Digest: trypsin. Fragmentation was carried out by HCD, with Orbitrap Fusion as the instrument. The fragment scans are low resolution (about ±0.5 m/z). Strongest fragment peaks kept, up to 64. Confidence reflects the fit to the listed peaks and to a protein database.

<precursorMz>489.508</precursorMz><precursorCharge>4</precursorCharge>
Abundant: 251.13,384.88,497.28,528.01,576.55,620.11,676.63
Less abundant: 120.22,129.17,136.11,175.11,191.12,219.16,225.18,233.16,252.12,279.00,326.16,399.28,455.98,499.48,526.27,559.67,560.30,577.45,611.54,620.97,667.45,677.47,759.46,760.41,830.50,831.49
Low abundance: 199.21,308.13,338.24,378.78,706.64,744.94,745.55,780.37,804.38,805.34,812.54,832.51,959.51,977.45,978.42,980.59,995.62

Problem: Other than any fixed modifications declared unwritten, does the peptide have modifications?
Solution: No, nothing to report.

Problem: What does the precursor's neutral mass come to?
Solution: From (m/z − 1.00728) × 4 we get 1954.003 Da.

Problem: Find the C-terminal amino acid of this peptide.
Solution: The residue is arginine (R).

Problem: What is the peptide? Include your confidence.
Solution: DYTSHLSPGSIIQPQRR
Match probability: 99%

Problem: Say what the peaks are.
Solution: immonium Y (136.11), y1 (175.11), a2 (251.13), b2 (279.00), y10^3 (384.88), y6^2 (399.28), y7^2 (455.98), y13^3 (497.28), y8^2 (499.48), y14^3 (526.27), y9^2 (528.01), y15^3 (559.67), y10^2 (576.55), y11^2 (620.11), y5-NH3 or y12-H2O^2 (667.45), y12^2 (676.63), y13^2 (744.94), y6-NH3 (780.37), b7 (804.38)